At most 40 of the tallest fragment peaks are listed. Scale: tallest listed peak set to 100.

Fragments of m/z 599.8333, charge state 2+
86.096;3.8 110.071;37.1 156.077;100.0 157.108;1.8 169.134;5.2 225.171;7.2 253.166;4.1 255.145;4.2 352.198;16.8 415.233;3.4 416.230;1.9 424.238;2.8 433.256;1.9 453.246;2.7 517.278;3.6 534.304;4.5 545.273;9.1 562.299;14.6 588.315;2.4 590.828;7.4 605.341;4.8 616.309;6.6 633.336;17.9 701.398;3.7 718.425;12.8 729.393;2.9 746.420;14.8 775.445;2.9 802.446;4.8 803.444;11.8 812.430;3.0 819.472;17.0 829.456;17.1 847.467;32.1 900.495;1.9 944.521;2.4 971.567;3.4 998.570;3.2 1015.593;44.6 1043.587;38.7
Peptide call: RLYEALTPVH
Probability: 99%
Other candidates: none
PTMs: none
Elemental formula: C55H87N15O15
Theoretical neutral mass: 1197.6506 Da
Matched intensity: 89%
Protein: Cleavage and polyadenylation specificity factor subunit 3 (CPSF3, Q9UKF6)
Position in protein: 675-684
Species: Homo sapiens
Residues the ladder does not order: R1-Y3
Annotated peaks:
immonium L/I: 86.096
immonium H: 110.071
y(1): 156.077
b(2)-NH3: 253.166
y(2): 255.145
y(3): 352.198
b(7)-H2O^2: 415.233
b(3)-NH3: 416.230
b(7)^2: 424.238
b(3): 433.256
y(4): 453.246
a(4): 534.304
b(4)-NH3: 545.273
b(4): 562.299
parent-H2O^2: 590.828
a(5): 605.341
b(5)-NH3: 616.309
b(5): 633.336
a(6): 718.425
b(6)-NH3: 729.393
b(6): 746.420
a(7): 819.472
b(7)-H2O: 829.456
b(7): 847.467
b(8): 944.521
a(9): 1015.593
b(9): 1043.587

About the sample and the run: The sample under study is from Homo sapiens. Proteolytic digestion was not part of the sample preparation. Acquired on Orbitrap Fusion with HCD.